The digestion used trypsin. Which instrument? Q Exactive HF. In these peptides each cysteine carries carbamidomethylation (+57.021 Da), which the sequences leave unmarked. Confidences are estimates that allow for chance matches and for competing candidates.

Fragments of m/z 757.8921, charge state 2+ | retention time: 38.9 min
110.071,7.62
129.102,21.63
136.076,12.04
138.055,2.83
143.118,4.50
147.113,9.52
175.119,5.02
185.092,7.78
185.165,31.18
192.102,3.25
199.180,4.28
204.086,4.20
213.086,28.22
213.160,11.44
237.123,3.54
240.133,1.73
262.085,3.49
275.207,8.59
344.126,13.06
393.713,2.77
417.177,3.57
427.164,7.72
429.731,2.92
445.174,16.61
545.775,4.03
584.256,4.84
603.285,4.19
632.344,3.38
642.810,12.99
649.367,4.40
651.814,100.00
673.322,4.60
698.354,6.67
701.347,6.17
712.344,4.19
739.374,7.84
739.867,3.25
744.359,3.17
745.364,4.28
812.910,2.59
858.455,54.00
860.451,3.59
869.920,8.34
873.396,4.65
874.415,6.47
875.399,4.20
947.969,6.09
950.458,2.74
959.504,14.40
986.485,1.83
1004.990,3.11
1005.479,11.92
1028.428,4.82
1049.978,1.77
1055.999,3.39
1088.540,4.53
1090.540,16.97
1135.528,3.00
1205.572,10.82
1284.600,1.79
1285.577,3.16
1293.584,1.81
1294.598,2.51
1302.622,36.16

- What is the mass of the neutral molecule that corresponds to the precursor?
  Computed: 1513.770 Da. Method: (m/z − 1.00728) × 2.

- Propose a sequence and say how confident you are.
  IVPDMTPEEVEKK
Confidence in the match: confident

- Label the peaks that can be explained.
  y1-H2O = 129.102, y1 = 147.113, internal PD-CO = 185.092, a2 = 185.165, internal PD = 213.086, b2 = 213.160, y2 = 275.207, internal PDM = 344.126, y7++ = 429.731, internal PDMT = 445.174, y9++ = 545.775, internal PEEVE = 584.256, y10++ = 603.285, y11-H2O++ = 642.810, y11++ = 651.814, y12++ = 701.347, y7 = 858.455, y8 = 959.504, y9 = 1090.540, y10 = 1205.572, y11-H2O = 1284.600, y11 = 1302.622

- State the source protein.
  Peptidase M20 dimerisation domain-containing protein (A0A7M7HCK2), residues 348 to 360.

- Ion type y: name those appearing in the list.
  y1, y2, y7, y8, y9, y10, y11 and y12.

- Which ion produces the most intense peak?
  Assignment for m/z 651.814: y11++, i.e. the last 11 residues (PDMTPEEVEKK), charge 2+.

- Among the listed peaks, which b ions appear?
  b2.